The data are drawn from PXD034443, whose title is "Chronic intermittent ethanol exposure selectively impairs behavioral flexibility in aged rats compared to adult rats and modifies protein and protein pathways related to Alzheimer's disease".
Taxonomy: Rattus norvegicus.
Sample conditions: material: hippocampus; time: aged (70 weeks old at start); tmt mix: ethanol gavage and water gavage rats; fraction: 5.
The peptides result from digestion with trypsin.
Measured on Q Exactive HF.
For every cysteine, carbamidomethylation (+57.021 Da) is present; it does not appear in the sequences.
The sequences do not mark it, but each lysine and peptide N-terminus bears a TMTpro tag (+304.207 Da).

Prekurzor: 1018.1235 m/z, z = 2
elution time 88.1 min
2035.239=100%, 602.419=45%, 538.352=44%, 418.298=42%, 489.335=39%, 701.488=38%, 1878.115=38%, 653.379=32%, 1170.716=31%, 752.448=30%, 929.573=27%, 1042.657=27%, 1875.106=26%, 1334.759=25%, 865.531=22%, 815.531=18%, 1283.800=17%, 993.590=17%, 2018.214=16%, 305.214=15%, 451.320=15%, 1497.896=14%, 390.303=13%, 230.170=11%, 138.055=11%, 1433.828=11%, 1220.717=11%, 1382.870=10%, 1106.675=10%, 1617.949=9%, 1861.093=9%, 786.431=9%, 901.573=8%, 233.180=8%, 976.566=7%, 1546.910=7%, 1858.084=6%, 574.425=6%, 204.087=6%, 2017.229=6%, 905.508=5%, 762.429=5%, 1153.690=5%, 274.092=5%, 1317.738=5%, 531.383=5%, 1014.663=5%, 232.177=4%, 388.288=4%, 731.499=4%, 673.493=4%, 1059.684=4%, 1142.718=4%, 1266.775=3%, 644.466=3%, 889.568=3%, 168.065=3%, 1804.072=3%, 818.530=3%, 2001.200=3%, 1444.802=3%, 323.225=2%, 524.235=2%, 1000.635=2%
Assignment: LALVNNLQIVDSK (confidence 99%)
PTMs: only the fixed ones; Molecular formula: C79[13C]14H161N19[15N]4O26; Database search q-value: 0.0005; Residues whose order the peaks leave open: none
Identified fragments: 305.214 = intact tag | 390.303 = a1 | 418.298 = b1 | 451.320 = y1 | 489.335 = b2 | 538.352 = y2 | 574.425 = a3 | 602.419 = b3 | 653.379 = y3 | 673.493 = a4 | 701.488 = b4 | 752.448 = y4 | 815.531 = b5 | 865.531 = y5 | 901.573 = a6 | 929.573 = b6 | 976.566 = y6-NH3 | 993.590 = y6 | 1014.663 = a7 | 1042.657 = b7 | 1106.675 = y7 | 1142.718 = a8 | 1153.690 = b8-NH3 | 1170.716 = b8 | 1220.717 = y8 | 1266.775 = b9-NH3 | 1283.800 = b9 | 1317.738 = y9-NH3 | 1334.759 = y9 | 1382.870 = b10 | 1433.828 = y10 | 1497.896 = b11 | 1546.910 = y11 | 1617.949 = y12 | 2035.239 = p